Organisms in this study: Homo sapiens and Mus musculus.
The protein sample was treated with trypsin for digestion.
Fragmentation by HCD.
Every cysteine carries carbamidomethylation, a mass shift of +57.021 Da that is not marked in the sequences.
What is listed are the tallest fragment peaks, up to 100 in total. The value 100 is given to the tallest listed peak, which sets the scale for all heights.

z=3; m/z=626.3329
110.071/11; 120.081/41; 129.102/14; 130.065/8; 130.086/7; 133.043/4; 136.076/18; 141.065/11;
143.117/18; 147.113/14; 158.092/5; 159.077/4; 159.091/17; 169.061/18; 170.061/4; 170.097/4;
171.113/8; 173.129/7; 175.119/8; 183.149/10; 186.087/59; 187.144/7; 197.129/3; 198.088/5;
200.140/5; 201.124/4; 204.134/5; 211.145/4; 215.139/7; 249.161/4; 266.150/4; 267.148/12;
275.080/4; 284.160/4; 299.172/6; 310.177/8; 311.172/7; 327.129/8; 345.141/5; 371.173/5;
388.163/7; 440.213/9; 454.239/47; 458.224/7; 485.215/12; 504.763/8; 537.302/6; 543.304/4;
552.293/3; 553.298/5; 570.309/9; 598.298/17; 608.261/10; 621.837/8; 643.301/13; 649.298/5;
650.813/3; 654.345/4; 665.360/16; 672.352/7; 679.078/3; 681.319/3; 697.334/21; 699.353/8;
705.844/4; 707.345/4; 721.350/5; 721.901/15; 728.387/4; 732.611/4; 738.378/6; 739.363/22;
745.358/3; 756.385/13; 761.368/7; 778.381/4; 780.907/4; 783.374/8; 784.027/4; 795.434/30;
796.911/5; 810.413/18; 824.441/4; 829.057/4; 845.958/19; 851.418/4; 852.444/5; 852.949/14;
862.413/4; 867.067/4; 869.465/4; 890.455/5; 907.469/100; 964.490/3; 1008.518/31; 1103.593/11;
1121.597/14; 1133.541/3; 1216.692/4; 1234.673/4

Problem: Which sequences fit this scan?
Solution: ANLGGTEILTPLCNIYK
Assignment confidence: confident, 99%
Alternatives: none

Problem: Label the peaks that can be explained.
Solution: 907.47 y7+, 186.09 b2+, 454.24 y7++, 1008.52 y8+, 739.36 b8-NH3+, 697.33 y5+, 143.12 int LG-CO, 136.08 imm. Y, 169.06 b2-NH3+, 810.41 y6+, 598.30 int PLCNI, 147.11 y1+, 1121.60 y9+, 129.10 y1-H2O+, 756.39 b8+, 643.30 b7+, 485.22 int PLCN, 1103.59 y9-H2O+, 141.07 int GT-H2O, 183.15 int PL-CO, 310.18 y2+, 171.11 int LG, 504.76 y8++, 215.14 int LT, 388.16 int LCN, 187.14 int LT-CO, 761.37 int PLCNIY, 130.09 y1-NH3+, 738.38 b8-H2O+, 537.30 y4+, 299.17 b3+, 890.46 y7-NH3+, 158.09 a2+, 345.14 int GGTE, 852.44 b9-NH3+, 371.17 int PLC, 869.47 b9+, 275.08 int CN, 133.04 imm. C(cam), 211.15 int PL, 728.39 a8+, 159.08 int GT, 1216.69 y10-H2O+, 780.91 y14-H2O++, 1234.67 y10+, 197.13 int LT-H2O, 552.29 y9-H2O++

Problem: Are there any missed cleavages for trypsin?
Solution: None present.